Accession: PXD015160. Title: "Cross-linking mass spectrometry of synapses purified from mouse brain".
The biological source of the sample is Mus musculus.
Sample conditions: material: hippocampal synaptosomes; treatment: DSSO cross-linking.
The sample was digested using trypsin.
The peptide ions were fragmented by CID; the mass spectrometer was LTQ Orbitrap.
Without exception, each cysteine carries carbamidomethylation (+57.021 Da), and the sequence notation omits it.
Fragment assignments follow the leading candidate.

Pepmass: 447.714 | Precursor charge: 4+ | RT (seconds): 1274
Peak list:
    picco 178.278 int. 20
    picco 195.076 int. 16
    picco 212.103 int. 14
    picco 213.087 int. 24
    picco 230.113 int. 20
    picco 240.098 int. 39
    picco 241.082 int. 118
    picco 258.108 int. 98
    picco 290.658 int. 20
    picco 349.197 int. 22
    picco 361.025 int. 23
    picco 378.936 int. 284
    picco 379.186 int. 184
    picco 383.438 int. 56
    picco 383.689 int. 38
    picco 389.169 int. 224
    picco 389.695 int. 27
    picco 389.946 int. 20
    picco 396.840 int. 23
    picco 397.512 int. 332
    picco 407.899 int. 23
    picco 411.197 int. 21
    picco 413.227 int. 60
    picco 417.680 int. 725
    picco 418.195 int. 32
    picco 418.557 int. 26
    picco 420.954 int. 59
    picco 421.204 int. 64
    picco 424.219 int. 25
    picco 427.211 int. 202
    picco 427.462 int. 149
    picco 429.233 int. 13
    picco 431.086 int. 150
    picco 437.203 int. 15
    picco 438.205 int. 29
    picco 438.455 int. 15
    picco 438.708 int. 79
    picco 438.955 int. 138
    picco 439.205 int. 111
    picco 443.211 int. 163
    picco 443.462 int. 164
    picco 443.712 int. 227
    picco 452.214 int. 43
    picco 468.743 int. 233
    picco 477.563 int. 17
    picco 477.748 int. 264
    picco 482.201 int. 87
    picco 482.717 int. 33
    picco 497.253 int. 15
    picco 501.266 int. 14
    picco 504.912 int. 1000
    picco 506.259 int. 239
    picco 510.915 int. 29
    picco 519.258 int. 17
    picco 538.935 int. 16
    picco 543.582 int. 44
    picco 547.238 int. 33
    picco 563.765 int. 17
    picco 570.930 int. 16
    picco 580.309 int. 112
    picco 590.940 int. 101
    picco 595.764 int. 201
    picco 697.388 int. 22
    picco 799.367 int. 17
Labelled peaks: y7++ 418.195, y8++ 482.717, y9++ 547.238, y10++ 595.764, y10+++ 397.512, y13+++ 510.915, y13++++ 383.438, b2 258.108, y10-CH4SO++ 563.765, b2-H2O 240.098, b2-NH3 241.082, b4-H2O 452.214, b5-H2O 580.309, b5-H2O++ 290.658, a2 230.113, prec-H2O++++ 443.211, prec-NH3++++ 443.462, y13++++ M+1 383.689, prec-NH3++++ M+1 443.712
Peptide: QEP[Oxidation]VKPEEGRDM[Oxidation]ANR (confidence 40%)
Measured neutral mass: 1786.827 Da